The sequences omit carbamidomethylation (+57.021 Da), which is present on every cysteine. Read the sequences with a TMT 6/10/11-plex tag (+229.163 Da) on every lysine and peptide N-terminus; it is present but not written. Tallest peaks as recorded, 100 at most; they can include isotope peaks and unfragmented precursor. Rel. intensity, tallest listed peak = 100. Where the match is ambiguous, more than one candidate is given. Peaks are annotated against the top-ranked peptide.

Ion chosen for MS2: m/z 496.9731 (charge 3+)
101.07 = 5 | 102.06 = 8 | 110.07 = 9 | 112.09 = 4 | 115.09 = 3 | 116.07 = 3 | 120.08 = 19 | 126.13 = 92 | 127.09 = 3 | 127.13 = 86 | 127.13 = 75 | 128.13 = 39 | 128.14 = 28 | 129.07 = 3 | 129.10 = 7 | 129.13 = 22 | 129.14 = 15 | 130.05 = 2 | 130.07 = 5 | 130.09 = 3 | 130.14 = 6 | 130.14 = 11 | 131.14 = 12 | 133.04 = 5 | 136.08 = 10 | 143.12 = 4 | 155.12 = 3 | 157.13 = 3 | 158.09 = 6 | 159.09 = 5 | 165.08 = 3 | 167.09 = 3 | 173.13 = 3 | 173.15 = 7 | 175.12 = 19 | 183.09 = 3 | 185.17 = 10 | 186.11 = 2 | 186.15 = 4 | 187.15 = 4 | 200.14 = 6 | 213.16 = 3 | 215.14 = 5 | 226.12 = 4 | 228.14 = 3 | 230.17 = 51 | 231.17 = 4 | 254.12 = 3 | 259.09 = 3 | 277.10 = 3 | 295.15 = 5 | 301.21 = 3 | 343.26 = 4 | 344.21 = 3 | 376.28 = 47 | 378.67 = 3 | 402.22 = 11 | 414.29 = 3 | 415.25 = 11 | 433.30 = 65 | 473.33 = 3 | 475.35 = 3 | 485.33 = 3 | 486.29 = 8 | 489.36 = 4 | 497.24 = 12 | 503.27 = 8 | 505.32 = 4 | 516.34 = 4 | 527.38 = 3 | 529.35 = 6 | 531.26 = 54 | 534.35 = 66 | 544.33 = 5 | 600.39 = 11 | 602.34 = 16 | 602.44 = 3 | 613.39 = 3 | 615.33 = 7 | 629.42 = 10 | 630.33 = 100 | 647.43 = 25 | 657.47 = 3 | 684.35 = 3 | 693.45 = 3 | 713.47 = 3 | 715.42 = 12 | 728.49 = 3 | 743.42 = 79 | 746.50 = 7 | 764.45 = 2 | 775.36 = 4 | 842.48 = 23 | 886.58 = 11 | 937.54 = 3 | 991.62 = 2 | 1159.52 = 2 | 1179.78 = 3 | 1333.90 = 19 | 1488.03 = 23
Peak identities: y1 376.28; y2 433.30; y3 534.35; y4 647.43; y5 746.50; b2 402.22; b3 531.26; b4 630.33; b5 743.42; b6 842.48; y3-H2O 516.34; y4-H2O 629.42; y5-H2O 728.49; a3 503.27; a4 602.34; a5 715.42; int(VI-CO) 185.17; int(LT-CO) 187.15; int(VI) 213.16; int(LT) 215.14; imm E 102.06; intact tag 230.17; reporter 126.13; reporter 127.13; reporter 127.13; reporter 128.13; reporter 128.14; reporter 129.13; reporter 129.14; reporter 130.14; reporter 130.14; reporter 131.14; intact tag 13C 231.17
Ranking: {"GDEVIVLTGK": "very high, 99%"}
PTMs: only the fixed ones
Formula: C61[13C]8H119N13[15N]2O20
Precursor mass error: +0.7 ppm
Explained intensity: 74%
Bonds covered: 8 of 9
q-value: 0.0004
From protein: Large ribosomal subunit protein uL24 (rplX, Q0K630)
Taxon: Cupriavidus necator
Residues the ladder does not order: G1-D2

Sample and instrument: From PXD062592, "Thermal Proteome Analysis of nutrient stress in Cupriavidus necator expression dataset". Material from Cupriavidus necator H16 was analysed. The enzyme used for digestion was trypsin. The data come from Q Exactive. Fragment peaks have been charge-reduced to 1+ wherever their charge could be determined.